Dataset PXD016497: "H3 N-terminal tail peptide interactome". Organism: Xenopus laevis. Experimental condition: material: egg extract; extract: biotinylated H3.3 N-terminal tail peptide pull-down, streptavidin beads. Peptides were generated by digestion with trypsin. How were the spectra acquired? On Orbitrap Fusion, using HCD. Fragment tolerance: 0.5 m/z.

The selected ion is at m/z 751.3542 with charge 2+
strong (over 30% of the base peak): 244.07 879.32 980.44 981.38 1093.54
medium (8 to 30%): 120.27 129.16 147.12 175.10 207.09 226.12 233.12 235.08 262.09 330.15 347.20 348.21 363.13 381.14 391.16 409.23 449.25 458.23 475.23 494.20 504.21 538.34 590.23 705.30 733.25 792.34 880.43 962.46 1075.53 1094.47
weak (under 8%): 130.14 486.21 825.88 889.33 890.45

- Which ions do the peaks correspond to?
  y1 +K	147.12
y3 +TV	347.20
y4 +Q	475.23
y5 +D	590.23
y6 +D	705.30
y7 +S	792.34
y8 +S	879.32
y9 +T	980.44
y10 +L	1093.54
b2 +SS	175.10
b3 +S	262.09
b4 +F	409.23
y1-18	129.16
y3-17	330.15
y4-17	458.23
y9-18	962.46
y10-18	1075.53
y10-18^2	538.34
b3-18	244.07
b4-18	391.16
b5-18	504.21
a4	381.14
a5	494.20
y8 M+1	880.43
y9 M+1	981.38
y10 M+1	1094.47

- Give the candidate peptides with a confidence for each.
  SSSFLTSSDDQTVK - very high, 99%

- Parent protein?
  Apoptotic protease-activating factor 1 (apaf1.L, Q6GNU6), residues 890 to 903; number of other genes with the same peptide: 1.

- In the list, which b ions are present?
  b2, b3 and b4.

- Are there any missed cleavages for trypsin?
  No missed cleavages.